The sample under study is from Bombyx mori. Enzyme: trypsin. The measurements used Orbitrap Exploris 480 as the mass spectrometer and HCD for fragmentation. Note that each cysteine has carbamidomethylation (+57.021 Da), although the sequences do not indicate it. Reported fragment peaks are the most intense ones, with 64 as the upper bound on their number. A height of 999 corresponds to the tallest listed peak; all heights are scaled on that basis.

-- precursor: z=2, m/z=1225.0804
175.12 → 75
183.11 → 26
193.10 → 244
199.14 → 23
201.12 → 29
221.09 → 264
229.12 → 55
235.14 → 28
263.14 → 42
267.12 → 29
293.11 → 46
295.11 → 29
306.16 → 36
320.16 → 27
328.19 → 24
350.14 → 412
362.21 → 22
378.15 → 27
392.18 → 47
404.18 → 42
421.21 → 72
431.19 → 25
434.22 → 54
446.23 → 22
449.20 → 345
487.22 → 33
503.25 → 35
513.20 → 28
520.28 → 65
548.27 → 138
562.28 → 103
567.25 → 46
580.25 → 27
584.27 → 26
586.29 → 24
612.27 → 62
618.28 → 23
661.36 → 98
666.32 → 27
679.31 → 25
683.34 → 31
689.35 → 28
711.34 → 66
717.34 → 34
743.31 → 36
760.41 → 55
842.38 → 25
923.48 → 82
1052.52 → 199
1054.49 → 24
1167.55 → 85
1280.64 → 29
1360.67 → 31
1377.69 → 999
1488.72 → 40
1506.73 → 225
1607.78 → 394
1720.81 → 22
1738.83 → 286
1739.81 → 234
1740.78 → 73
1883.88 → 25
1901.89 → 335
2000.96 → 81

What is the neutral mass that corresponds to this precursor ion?
2448.146 Da, the result of (m/z minus 1.00728) times 2.

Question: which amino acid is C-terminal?
Arginine, symbol R.

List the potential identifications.
1. GYEVVYMTEPIDEYVVQQMR	very high, 99%

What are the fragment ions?
m/z 175.12: y1
m/z 193.10: a2
m/z 199.14: internal-VV
m/z 201.12: internal-EV-CO
m/z 221.09: b2
m/z 229.12: internal-EV
m/z 235.14: internal-VY-CO
m/z 263.14: internal-VY
m/z 267.12: internal-YM-CO
m/z 293.11: internal-YE
m/z 295.11: internal-YM
m/z 306.16: y2
m/z 328.19: internal-EVV
m/z 350.14: b3
m/z 362.21: internal-VVY
m/z 392.18: internal-YEV
m/z 421.21: a4
m/z 431.19: b4-H2O
m/z 434.22: y3
m/z 449.20: b4
m/z 520.28: a5
m/z 548.27: b5
m/z 562.28: y4
m/z 618.28: internal-PIDEY
m/z 683.34: a6
m/z 689.35: y11++
m/z 711.34: b6
m/z 717.34: internal-PIDEYV
m/z 760.41: y6
m/z 842.38: b7
m/z 923.48: y7
m/z 1052.52: y8
m/z 1167.55: y9
m/z 1280.64: y10
m/z 1360.67: y11-NH3
m/z 1377.69: y11
m/z 1488.72: y12-H2O
m/z 1506.73: y12
m/z 1607.78: y13
m/z 1720.81: y14-H2O
m/z 1738.83: y14
m/z 1883.88: y15-H2O
m/z 1901.89: y15
m/z 2000.96: y16